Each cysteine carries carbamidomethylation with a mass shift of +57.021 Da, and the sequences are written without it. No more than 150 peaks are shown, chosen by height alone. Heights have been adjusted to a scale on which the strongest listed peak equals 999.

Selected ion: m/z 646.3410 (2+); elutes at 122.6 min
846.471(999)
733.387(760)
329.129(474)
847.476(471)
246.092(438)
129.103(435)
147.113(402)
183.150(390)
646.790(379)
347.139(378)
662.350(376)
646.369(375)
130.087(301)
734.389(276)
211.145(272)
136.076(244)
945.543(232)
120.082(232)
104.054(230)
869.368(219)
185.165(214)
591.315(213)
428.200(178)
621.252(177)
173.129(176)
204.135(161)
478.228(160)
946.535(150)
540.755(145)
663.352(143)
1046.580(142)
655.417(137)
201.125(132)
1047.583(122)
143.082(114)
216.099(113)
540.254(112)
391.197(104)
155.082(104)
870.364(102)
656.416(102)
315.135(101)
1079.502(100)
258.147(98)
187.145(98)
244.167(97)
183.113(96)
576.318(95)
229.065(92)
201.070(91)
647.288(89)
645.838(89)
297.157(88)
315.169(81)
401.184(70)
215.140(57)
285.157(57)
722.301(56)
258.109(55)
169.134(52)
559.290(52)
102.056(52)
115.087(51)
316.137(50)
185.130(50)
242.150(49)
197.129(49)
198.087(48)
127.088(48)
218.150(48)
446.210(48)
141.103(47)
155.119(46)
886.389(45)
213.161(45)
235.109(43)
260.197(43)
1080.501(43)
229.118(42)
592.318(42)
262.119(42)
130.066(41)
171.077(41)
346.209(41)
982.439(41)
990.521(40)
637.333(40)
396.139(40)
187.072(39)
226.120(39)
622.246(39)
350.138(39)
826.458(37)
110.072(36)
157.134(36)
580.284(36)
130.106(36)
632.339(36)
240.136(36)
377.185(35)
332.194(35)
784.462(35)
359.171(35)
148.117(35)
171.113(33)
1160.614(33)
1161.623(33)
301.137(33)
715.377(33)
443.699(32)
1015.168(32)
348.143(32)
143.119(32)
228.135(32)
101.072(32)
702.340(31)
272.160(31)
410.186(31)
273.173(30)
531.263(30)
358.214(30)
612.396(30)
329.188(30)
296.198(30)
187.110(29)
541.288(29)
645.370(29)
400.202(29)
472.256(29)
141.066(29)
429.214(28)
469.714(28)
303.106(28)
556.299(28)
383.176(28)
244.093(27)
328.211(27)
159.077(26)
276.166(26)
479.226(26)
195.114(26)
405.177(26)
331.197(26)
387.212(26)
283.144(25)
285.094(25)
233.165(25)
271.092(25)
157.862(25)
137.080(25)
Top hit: MNTVIAALSRDT
Match probability: 99%
Modifications: none
Elemental formula: C53H94N16O19S
Calculated monoisotopic mass: 1290.6602 Da
Ion assignments: 102.056 y(1)-H2O, 104.054 M immonium, 115.087 internal-AA-CO, 143.082 internal-AA, 157.134 internal-IA-CO, 173.129 internal-TV-CO, 183.113 internal-TV-H2O, 185.130 internal-IA, 185.165 internal-VI-CO, 198.087 internal-NT-H2O, 201.125 internal-TV, 213.161 internal-VI, 216.099 internal-NT, 229.065 b(2)-NH3, 246.092 b(2), 272.160 internal-ALS, 297.157 internal-NTV-H2O, 315.169 internal-NTV, 329.129 b(3)-H2O, 347.139 b(3), 348.143 b(3) 13C, 359.171 internal-SRD, 391.197 y(3), 428.200 b(4)-H2O, 446.210 b(4), 472.256 internal-LSRD, 478.228 y(4), 541.288 b(5)-H2O, 559.290 b(5), 591.315 y(5), 592.318 y(5) 13C, 637.333 parent-H2O^2+, 662.350 y(6), 663.352 y(6) 13C, 715.377 y(7)-H2O, 733.387 y(7), 734.389 y(7) 13C, 846.471 y(8), 847.476 y(8) 13C, 945.543 y(9), 1046.580 y(10), 1047.583 y(10) 13C, 1160.614 y(11), 1161.623 y(11) 13C

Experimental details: organism=Homo sapiens. Recorded for this sample: method: Q Exactive, LC-MS/MS. Fragmentation type: HCD.